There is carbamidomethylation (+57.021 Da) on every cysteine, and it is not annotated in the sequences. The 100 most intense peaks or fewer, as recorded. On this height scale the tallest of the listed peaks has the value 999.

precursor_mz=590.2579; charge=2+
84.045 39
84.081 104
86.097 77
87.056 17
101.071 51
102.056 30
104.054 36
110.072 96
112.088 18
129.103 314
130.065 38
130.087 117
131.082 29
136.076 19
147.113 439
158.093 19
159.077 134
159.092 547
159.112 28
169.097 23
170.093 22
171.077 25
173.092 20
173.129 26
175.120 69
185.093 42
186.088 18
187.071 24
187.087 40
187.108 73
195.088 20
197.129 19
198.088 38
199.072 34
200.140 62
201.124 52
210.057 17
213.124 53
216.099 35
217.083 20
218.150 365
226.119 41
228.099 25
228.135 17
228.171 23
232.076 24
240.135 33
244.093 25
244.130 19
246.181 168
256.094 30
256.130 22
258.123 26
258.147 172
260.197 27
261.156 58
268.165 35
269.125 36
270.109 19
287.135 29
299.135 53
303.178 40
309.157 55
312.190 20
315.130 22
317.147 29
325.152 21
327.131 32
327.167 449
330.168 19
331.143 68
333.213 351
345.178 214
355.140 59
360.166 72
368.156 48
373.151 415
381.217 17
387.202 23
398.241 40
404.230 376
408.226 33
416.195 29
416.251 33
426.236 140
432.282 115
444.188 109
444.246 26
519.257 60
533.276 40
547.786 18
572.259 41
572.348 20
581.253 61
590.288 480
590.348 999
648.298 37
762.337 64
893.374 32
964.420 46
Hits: {"QSAMNDTEQR": "probable"}
Molecular formula: C44H74N16O20S
Theoretical neutral mass: 1178.4986 Da
Mass error: +2.2 ppm
Share of listed intensity explained: 9%
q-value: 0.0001
Protein: Spectrin beta chain (sma-1, G5EFW3)
Residues whose order the peaks leave open: Q1-S2, T7-E8
Assigned peaks:
mz,ion
175.120,y1
303.178,y2
533.276,y4
648.298,y5
762.337,y6
893.374,y7
964.420,y8
216.099,b2
287.135,b3
158.093,y1-NH3
198.088,b2-H2O
199.072,b2-NH3
269.125,b3-H2O
270.109,b3-NH3
101.071,a1
581.253,precursor-H2O++
84.045,imm. E-H2O
87.056,imm. N
102.056,imm. E
104.054,imm. M
112.088,imm. R-NH3

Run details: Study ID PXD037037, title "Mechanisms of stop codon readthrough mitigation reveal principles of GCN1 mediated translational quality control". Species in the dataset: Caenorhabditis elegans and Homo sapiens. Proteolysis was carried out with trypsin. Acquisition details: instrument Q Exactive HF, fragmentation HCD.